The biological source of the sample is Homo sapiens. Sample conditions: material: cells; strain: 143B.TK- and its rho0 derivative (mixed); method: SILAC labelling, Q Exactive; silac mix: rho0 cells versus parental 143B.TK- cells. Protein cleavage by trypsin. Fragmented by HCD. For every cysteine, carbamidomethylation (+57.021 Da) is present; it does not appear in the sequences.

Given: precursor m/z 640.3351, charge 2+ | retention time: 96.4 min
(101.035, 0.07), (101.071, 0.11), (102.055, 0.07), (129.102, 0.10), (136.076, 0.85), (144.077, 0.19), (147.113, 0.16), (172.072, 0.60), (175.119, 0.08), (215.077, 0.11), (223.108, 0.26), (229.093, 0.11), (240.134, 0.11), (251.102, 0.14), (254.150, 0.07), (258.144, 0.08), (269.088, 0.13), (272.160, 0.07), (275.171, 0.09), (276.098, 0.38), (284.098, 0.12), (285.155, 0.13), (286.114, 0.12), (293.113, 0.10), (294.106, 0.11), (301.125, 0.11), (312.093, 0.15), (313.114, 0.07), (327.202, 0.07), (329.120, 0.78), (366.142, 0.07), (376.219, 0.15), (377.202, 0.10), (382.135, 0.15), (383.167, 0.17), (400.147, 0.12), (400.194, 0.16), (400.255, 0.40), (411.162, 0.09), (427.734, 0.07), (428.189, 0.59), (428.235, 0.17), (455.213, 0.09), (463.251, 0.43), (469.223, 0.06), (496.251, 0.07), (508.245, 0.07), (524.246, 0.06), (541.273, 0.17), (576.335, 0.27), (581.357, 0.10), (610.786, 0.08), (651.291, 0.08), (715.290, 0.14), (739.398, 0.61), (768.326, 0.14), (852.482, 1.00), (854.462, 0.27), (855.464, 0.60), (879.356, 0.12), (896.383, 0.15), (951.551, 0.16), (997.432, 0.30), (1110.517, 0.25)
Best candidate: (+43.01)-GNNVLYISTQK [99%]
Chemical formula: C55H90N16O19
Protein match: U6 snRNA-associated Sm-like protein LSm6 (LSM6, P62312)
Species: Homo sapiens
Matched peaks: {"y7": 852.482, "imm. Y": 136.076, "b3": 329.120, "y6": 739.398, "b4": 428.189, "y4": 463.251, "y5": 576.335, "b5": 541.273, "a4": 400.194, "y8": 951.551, "y1": 147.113, "b3-NH3": 312.093, "y3": 376.219, "internal NN": 229.093, "b2": 215.077, "a3": 301.125, "imm. Q": 101.071, "y1-H2O": 129.102, "b4-NH3": 411.162, "y2": 275.171, "y2-NH3": 258.144, "b1": 101.035, "internal NVL": 327.202, "b5-NH3": 524.246}